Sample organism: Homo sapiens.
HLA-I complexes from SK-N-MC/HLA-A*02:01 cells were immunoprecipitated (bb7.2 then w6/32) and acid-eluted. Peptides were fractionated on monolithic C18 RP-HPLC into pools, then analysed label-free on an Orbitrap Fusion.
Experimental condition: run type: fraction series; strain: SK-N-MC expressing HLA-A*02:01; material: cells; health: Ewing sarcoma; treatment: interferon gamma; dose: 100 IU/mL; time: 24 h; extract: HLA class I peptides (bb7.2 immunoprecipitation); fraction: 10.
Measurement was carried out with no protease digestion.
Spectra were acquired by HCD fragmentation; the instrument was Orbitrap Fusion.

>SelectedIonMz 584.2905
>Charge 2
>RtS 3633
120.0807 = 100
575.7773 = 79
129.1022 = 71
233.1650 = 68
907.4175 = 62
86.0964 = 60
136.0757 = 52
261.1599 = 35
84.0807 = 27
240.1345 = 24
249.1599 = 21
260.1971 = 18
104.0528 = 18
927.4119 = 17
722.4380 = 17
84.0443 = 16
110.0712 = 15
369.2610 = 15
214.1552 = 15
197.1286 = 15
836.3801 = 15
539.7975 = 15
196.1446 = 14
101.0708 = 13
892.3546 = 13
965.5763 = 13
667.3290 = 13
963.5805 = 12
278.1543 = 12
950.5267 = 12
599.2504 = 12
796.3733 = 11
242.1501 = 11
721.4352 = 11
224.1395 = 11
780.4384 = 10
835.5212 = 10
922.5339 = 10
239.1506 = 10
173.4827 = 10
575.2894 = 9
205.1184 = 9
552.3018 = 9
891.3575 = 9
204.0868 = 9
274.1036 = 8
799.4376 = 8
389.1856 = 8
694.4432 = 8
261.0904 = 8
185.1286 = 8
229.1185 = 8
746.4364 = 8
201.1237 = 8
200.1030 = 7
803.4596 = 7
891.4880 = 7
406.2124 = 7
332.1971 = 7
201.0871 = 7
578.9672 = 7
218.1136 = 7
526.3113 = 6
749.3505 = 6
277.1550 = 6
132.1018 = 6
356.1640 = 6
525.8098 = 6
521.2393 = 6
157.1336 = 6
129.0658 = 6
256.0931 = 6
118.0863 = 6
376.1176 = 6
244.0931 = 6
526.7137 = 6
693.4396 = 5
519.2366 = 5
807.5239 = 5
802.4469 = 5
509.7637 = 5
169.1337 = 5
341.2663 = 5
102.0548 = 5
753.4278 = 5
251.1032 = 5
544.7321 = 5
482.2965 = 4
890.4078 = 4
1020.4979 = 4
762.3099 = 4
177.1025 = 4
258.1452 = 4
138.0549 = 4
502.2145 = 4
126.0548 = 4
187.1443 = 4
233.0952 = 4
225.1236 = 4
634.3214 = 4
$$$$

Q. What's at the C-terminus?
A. Methionine (M)

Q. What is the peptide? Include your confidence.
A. FLASDLDQKM (confidence 0.99)

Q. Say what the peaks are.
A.
84.0443  immonium Q-NH3
84.0807  immonium K-NH3
86.0964  immonium L/I
101.0708  immonium Q
104.0528  immonium M
120.0807  immonium F
233.1650  a2
256.0931  internal ASD-H2O
261.1599  b2
274.1036  internal ASD
278.1543  y2
332.1971  b3
389.1856  y3-NH3
406.2124  y3
509.7637  b9(2+)
521.2393  y4
575.2894  prec-H2O(2+)
575.7773  prec-NH3(2+)
634.3214  y5
749.3505  y6
836.3801  y7
907.4175  y8
1020.4979  y9

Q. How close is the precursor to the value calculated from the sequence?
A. Calculated m/z: 584.2894; error: +2.0 ppm.

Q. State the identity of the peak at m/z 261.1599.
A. m/z 261.1599 is labelled b2, which refers to the first 2 residues (FL), charge 1+.

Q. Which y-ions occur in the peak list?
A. y2, y3, y4, y5, y6, y7, y8 and y9.

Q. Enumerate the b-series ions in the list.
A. b2, b3 and b9.